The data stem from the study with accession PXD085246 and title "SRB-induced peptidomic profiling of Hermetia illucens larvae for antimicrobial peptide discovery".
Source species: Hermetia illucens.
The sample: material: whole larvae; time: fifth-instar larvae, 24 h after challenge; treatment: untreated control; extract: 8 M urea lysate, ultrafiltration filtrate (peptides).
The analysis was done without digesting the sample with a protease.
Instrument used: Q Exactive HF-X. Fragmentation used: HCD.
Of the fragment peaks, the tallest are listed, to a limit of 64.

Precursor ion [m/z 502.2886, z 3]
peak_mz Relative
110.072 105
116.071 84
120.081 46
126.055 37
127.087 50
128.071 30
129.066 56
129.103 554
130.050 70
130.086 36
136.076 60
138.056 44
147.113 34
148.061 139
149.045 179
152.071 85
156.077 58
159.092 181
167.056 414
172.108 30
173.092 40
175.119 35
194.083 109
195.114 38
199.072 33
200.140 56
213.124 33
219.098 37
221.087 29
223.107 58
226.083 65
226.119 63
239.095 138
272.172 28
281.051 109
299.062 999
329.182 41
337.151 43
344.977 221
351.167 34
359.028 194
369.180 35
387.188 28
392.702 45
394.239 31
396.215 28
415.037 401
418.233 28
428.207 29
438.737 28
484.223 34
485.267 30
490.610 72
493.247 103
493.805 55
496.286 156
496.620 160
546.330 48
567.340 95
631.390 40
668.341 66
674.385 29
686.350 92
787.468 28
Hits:
* ENKFAKLQKKAAE (almost certain, 99%)
Chemical formula: C67H113N19O20 | Theoretical neutral mass: 1503.8409 Da | Intensity explained: 17% | Bond coverage: 9 of 12 | Protein's organism: Hermetia illucens | Neutral mass: 1503.844 Da
Peaks accounted for:
  120.08 immonium F
  130.05 y1-H2O
  148.06 y1
  219.10 y2
  226.08 b2-H2O
  329.18 y6-NH3(2+)
  394.24 y7(2+)
  418.23 y4
  493.81 y9(2+)
  496.29 parent-H2O(3+)
  496.62 parent-NH3(3+)
  546.33 y5
  567.34 y10(2+)
  631.39 y11(2+)
  674.39 y6
  787.47 y7